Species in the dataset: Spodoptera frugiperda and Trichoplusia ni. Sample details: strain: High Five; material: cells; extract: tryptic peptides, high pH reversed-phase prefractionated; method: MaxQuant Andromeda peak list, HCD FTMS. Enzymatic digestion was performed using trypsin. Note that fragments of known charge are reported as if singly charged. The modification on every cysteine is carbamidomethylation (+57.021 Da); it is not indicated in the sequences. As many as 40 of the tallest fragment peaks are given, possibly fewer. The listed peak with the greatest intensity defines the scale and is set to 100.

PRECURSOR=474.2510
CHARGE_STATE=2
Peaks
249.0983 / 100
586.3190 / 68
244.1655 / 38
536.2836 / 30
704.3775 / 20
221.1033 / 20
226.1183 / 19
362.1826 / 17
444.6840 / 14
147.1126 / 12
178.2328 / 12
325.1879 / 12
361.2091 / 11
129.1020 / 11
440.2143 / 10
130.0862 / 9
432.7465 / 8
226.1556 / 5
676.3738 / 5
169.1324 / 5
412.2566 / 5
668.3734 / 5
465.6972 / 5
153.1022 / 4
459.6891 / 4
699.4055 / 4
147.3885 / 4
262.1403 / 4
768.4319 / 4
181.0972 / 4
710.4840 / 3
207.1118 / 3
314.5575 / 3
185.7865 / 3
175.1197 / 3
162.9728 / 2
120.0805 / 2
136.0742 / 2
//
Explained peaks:
ion	m/z
y1-H2O	129.1020
y1-NH3	130.0862
y1	147.1126
a2	221.1033
internal-PQ	226.1183
b2	249.0983
y2	262.1403
internal-PQV	325.1879
y3	361.2091
b3	362.1826
internal-PQVD	440.2143
y5	586.3190
y6	699.4055
Peptide candidates: {"(pyro)-QHIPQVDK": "99%"}
Mods: cyclisation to pyroglutamate on the N-terminus | Calculated monoisotopic mass: 946.4872 Da | Precursor error: +0.2 ppm | Intensity explained: 61% | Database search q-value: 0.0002